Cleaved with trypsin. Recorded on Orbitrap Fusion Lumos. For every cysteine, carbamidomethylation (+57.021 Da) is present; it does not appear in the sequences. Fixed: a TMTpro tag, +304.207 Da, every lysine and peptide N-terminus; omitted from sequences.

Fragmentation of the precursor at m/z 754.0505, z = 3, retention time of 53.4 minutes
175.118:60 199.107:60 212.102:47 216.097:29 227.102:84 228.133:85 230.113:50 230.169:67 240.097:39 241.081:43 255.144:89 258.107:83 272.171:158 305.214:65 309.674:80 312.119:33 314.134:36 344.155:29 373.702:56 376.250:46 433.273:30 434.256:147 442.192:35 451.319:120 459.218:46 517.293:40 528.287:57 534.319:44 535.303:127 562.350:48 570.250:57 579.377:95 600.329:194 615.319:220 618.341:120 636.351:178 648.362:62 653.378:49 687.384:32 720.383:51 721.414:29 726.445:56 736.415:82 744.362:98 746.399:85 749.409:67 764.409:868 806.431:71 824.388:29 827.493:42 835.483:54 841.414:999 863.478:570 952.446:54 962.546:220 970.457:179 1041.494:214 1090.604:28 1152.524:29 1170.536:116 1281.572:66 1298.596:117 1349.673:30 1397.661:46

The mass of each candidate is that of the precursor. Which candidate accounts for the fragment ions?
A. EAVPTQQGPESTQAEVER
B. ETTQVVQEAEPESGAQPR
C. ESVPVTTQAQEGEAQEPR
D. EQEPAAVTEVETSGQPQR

B, ETTQVVQEAEPESGAQPR. Matches among the b and y ions: 2 for A, 18 for B, 3 for C and 3 for D.

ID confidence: near certain
Ions assigned: y8+ at 841.414; b4+ at 764.409; b5+ at 863.478; y6+ at 615.319; b6+ at 962.546; y10+ at 1041.494; y9+ at 970.457; b3+ at 636.351; y2+ at 272.171; b1+ at 434.256; b2+ at 535.303; b3-H2O+ at 618.341; y12+ at 1298.596; y11+ at 1170.536; y7+ at 744.362; y2-NH3+ at 255.144; b4-H2O+ at 746.399; internal-QV at 228.133; internal-EP at 227.102; internal-QE at 258.107; a4+ at 736.415; y12-NH3+ at 1281.572; tag ion at 305.214; internal-EP-CO at 199.107; y1+ at 175.118; y5+ at 528.287; internal-PESGAQ at 570.250; a5+ at 835.483; y9-H2O+ at 952.446; internal-TQ at 230.113; internal-TQ-H2O at 212.102; y13+ at 1397.661; b2-H2O+ at 517.293; internal-QE-H2O at 240.097; internal-PES at 314.134; internal-PESGA at 442.192; y11-H2O+ at 1152.524; internal-SGA at 216.097; y8-NH3+ at 824.388; internal-SGAQ at 344.155; b7+ at 1090.604